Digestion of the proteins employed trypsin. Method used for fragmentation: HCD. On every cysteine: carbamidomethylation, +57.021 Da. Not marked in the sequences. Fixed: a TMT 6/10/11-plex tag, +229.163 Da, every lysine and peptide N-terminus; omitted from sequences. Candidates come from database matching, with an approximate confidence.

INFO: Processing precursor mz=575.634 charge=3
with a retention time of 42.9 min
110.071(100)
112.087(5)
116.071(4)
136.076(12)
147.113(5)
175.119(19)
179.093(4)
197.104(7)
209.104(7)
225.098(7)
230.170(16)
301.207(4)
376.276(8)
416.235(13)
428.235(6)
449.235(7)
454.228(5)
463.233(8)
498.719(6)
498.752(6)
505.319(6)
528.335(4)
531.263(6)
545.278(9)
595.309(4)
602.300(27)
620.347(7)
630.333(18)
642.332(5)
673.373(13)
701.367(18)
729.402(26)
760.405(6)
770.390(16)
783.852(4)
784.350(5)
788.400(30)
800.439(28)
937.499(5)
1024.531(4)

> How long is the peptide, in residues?
A total of 14 residues.

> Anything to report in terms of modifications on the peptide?
No, there is none to report.

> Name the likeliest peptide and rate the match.
ADEGVSHAVVQNNR
P(correct): 0.99
Runners-up: none close

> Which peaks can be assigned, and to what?
y1+ at 175.119, y4+ at 531.263, y5+ at 630.333, y6+ at 729.402, y7+ at 800.439, y8+ at 937.499, y9+ at 1024.531, b1+ at 301.207, b2+ at 416.235, b3+ at 545.278, b4+ at 602.300, b5+ at 701.367, b6+ at 788.400, b7++ at 463.233, b8++ at 498.752, b6-H2O+ at 770.390, b7-H2O++ at 454.228, a5+ at 673.373, a6+ at 760.405, int(SH-CO) at 197.104, int(HA) at 209.104, int(SH) at 225.098, imm H at 110.071, imm R-NH3 at 112.087, cleaved tag at 230.170

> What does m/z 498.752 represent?
The peak at m/z 498.752 belongs to b8++, i.e. the first 8 residues (ADEGVSHA), charge 2+.

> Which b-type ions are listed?
b1, b2, b3, b4, b5, b6, b7 and b8.

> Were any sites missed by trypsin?
Zero missed sites.